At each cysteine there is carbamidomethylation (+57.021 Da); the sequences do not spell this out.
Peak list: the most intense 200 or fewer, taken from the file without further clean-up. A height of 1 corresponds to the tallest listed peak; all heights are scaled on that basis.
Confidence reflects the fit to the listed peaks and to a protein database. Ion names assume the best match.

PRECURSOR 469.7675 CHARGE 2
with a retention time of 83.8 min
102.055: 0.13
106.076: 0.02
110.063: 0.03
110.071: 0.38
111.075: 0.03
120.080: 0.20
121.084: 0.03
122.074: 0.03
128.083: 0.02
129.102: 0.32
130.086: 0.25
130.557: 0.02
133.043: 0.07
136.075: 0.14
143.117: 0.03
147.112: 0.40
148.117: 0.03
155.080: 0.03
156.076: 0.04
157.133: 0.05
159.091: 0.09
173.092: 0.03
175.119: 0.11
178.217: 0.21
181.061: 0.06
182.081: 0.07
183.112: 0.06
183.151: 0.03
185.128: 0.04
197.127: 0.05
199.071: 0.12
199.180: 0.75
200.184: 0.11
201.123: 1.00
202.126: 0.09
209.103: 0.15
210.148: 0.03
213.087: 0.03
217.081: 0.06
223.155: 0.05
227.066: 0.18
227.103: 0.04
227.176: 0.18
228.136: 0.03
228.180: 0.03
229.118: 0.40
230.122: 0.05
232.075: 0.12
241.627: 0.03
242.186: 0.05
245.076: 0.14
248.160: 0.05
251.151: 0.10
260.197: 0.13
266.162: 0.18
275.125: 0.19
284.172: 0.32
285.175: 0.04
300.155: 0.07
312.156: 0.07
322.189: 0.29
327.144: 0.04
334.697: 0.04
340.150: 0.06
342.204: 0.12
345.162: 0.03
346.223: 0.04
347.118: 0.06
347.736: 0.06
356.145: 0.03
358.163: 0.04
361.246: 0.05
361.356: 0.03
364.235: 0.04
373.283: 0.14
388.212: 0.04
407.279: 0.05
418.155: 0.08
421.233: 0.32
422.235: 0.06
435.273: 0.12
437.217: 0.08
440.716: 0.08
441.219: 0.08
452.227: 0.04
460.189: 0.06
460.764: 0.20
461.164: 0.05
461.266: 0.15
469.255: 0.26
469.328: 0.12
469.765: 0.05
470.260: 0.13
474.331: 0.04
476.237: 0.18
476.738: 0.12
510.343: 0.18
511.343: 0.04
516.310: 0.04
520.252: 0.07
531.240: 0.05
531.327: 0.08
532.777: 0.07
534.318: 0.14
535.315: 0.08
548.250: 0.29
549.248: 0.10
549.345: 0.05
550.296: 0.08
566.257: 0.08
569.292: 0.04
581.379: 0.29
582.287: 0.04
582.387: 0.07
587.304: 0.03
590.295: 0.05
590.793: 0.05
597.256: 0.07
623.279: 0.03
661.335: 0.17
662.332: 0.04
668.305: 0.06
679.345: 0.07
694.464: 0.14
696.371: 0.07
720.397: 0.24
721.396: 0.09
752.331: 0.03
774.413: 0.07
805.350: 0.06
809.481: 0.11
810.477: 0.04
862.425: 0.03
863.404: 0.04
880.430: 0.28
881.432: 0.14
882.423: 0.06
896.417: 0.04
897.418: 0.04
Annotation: 102.055 a1; 110.071 H immonium; 111.075 H immonium+i; 129.102 y1-H2O; 130.086 y1-NH3; 147.112 y1; 148.117 y1+i; 217.081 a2; 227.066 b2-H2O; 242.186 y2-H2O; 245.076 b2; 260.197 y2; 300.155 internal DIA; 322.189 internal IAH; 340.150 b3-H2O; 347.736 y6²⁺; 358.163 b3; 364.235 internal HIL; 373.283 y3; 435.273 internal IAHI; 437.217 internal DIAH; 460.764 precursor-H2O²⁺; 461.266 precursor-H2O²⁺+i; 510.343 y4; 511.343 y4+i; 548.250 b5-H2O; 549.248 b5-H2O+i; 566.257 b5; 581.379 y5; 582.387 y5+i; 661.335 b6-H2O; 662.332 b6-H2O+i; 679.345 b6; 694.464 y6; 774.413 b7-H2O
Shortlist:
* EDIAHILK (confidence 99%)
Formula: C42H71N11O13; Calculated monoisotopic mass: 937.5233 Da; Intensity explained: 33%; Order not shown by the fragments: E1-D2

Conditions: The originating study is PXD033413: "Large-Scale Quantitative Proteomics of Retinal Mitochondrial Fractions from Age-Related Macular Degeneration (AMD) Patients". The sample was obtained from Homo sapiens. Sample details: material: retinal pigment epithelium, organelle-enriched fraction; clinical group: no AMD (Minnesota Grading System stage 1). The enzyme used for digestion was trypsin. Recorded on Orbitrap Fusion Lumos.